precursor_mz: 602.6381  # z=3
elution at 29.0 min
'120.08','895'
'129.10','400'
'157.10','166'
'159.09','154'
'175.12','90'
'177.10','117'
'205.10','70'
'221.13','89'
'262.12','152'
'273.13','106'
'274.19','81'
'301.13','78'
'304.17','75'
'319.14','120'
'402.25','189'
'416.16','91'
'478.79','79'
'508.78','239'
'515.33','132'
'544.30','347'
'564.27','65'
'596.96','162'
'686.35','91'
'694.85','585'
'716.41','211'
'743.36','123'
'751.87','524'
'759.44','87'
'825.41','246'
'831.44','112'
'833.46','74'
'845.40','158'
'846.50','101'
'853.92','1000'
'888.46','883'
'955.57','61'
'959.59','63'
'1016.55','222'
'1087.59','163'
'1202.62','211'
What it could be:
- VGFNWDAKGDNSLQVR, confident
Modifications: none; Calculated mass: 1804.8856 Da; Share of listed intensity explained: 93%; From protein: TonB-dependent receptor plug (Celly_0308, F0RHN4)
Fragment assignments:
120.08 imm(F)
129.10 a2
157.10 b2
159.09 imm(W)
175.12 y1
177.10 internal GF-CO
205.10 internal GF
262.12 internal FN
273.13 internal NW-CO
274.19 y2
301.13 internal NW
304.17 b3
319.14 internal GFN
402.25 y3
416.16 internal NWD
508.78 y9^2
515.33 y4
544.30 y10^2
596.96 prec-NH3^3
686.35 y12-NH3^2
694.85 y12^2
716.41 y6
743.36 y13-NH3^2
751.87 y13^2
825.41 y14^2
831.44 y7
845.40 y15-NH3^2
853.92 y15^2
888.46 y8
1016.55 y9
1087.59 y10
1202.62 y11

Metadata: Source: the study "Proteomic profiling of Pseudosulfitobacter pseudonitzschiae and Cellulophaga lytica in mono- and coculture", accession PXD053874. Organisms in this study: Cellulophaga lytica and Pseudosulfitobacter pseudonitzschiae. Sample conditions: material: cells from agar colonies; medium: RMAR agar (1.2% agar). Digestion of the proteins employed trypsin. Acquired on Orbitrap Exploris 480 with HCD.